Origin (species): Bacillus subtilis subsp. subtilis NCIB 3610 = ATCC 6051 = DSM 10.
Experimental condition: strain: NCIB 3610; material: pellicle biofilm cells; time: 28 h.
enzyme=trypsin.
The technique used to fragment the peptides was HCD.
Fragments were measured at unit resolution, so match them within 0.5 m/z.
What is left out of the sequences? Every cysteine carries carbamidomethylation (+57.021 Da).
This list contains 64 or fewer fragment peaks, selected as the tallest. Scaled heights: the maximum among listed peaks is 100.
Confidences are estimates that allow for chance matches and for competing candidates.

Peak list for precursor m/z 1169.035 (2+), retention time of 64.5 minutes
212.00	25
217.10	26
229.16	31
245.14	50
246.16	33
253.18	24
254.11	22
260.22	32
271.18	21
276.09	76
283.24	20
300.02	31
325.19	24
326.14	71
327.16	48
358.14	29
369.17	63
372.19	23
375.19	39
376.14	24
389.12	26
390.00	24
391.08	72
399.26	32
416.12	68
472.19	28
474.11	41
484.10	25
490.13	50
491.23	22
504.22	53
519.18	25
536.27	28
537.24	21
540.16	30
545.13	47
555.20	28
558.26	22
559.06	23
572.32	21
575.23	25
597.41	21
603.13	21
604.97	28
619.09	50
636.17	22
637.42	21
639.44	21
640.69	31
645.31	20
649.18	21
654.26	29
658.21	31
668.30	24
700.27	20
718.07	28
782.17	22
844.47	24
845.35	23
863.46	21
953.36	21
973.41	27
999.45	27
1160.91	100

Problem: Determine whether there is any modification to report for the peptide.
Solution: Negative.

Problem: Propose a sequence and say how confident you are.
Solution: VDCDLDYDEPAAEWLEGVLK - 99%

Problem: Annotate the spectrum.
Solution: y2 (260.22), b3 (375.19), y4 (416.12), b4-H2O (472.19), b4 (490.13), b4 iso1 (491.23), y5 (545.13), y10(2+) (558.26), a5 (575.23), b5 (603.13), y6 (658.21), b6-H2O (700.27), b6 (718.07), y7 (844.47), y8 (973.41)

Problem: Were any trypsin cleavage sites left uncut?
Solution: Missed sites: 0.